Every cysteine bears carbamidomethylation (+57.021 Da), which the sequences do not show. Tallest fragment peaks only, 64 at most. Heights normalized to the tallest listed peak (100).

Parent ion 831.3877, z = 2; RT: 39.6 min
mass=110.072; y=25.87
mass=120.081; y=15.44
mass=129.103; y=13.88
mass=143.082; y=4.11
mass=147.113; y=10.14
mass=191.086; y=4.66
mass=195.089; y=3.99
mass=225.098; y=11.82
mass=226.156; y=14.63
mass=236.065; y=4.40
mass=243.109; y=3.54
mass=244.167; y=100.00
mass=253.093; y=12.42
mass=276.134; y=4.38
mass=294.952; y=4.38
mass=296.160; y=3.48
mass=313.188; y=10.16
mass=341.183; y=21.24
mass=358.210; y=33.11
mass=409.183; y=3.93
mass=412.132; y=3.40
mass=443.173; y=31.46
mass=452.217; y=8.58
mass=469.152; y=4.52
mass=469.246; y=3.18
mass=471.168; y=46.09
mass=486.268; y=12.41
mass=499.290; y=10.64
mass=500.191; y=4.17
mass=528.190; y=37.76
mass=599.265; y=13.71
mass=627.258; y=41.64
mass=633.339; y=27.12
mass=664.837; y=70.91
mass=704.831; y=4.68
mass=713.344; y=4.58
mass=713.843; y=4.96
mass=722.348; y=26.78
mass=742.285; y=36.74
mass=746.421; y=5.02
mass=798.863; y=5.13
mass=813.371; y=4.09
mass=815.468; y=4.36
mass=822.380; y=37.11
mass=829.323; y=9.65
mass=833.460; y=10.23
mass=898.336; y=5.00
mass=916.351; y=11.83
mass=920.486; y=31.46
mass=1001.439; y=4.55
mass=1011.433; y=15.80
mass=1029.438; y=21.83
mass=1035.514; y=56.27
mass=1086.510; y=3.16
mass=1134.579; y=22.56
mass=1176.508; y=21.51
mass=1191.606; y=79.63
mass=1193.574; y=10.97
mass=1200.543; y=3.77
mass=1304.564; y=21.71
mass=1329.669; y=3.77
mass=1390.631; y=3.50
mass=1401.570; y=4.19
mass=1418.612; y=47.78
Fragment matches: y1+ +K 147.11 | y2+ +P 244.17 | y3+ +N 358.21 | y4+ +Q 486.27 | y5+ +F 633.34 | y6+ +I 746.42 | y7+ +S 833.46 | y8+ +S 920.49 | y9+ +D 1035.51 | y10+ +V 1134.58 | y11+ +G 1191.61 | y12++ +H 664.84 | y13++ +D 722.35 | b4+ 471.17 | b5+ +G 528.19 | b6+ +V 627.26 | b7+ +D 742.29 | b8+ +S 829.32 | b9+ +S 916.35 | b10+ +I 1029.44 | b11+ +F 1176.51 | b12+ +Q 1304.56 | b13+ +N 1418.61 | y1-H2O+ 129.10 | y2-H2O+ 226.16 | y3-NH3+ 341.18 | y4-NH3+ 469.25 | y13-H2O++ 713.34 | y13-NH3++ 713.84 | b9-H2O+ 898.34 | b10-H2O+ 1011.43 | b13-NH3+ 1401.57 | a2+ 191.09 | a4+ 443.17 | a5+ 500.19 | a6+ 599.27 | a10+ 1001.44 | parent-H2O++ 822.38 | internal HG 195.09 | internal DH-CO 225.10 | internal QN 243.11 | internal DH 253.09 | internal FQ 276.13 | internal DHGV 409.18 | Imm-H 110.07 | Imm-F 120.08
Matches:
1. SMDHGVDSSIFQNPK (0.99)
Formula: C70H108N20O25S
Monoisotopic mass: 1660.7515 Da
Mass error: +5.6 ppm
Matched intensity: 92%
Bond coverage: 13 of 14
Residues whose order the peaks leave open: S1-M2

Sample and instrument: The sample was prepared from Homo sapiens. The peptide ions were fragmented by HCD.